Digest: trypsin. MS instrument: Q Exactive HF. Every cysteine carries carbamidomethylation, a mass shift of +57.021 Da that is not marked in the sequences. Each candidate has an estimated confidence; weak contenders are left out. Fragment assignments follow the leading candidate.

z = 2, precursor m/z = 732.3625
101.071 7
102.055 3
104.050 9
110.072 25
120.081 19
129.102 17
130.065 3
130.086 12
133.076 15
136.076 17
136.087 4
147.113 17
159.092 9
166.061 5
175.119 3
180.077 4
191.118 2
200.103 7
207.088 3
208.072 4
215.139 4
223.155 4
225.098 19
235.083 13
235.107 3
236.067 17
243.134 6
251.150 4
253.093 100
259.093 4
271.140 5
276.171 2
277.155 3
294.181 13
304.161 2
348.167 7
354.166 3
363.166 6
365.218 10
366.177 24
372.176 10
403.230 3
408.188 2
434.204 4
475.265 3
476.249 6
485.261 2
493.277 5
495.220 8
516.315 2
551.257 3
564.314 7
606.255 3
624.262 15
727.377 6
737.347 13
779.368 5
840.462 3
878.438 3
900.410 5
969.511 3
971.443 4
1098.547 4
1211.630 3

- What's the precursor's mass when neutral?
  Evaluating 2 × (m/z − 1.00728) gives 1462.710 Da.

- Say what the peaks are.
  101.071: immonium Q | 102.055: immonium E | 110.072: immonium H | 120.081: immonium F | 129.102: y1-H2O | 130.086: y1-NH3 | 136.076: immonium Y | 147.113: y1 | 200.103: internal AQ | 215.139: internal LE-CO | 223.155: internal HL-CO | 225.098: a2 | 235.083: b2-H2O | 235.107: internal YA | 243.134: internal LE | 251.150: internal HL | 253.093: b2 | 259.093: internal EE | 271.140: internal AQA | 276.171: y2-H2O | 277.155: y2-NH3 | 294.181: y2 | 348.167: b3-H2O | 354.166: internal LEE-H2O | 363.166: internal YAQ | 365.218: y3 | 366.177: b3 | 372.176: internal LEE | 434.204: internal YAQA | 475.265: y4-H2O | 476.249: y4-NH3 | 485.261: y8 2+ | 493.277: y4 | 495.220: b4 | 564.314: y5 | 606.255: b5-H2O | 624.262: b5 | 727.377: y6 | 737.347: b6 | 840.462: y7 | 900.410: b7 | 969.511: y8 | 971.443: b8 | 1098.547: y9 | 1211.630: y10

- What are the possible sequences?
  DHLEEIYAQAFK (confident, 99%)

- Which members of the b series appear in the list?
  b2, b3, b4, b5, b6, b7 and b8.

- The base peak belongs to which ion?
  The peak at m/z 253.093 belongs to b2, i.e. the first 2 residues (DH), charge 1+.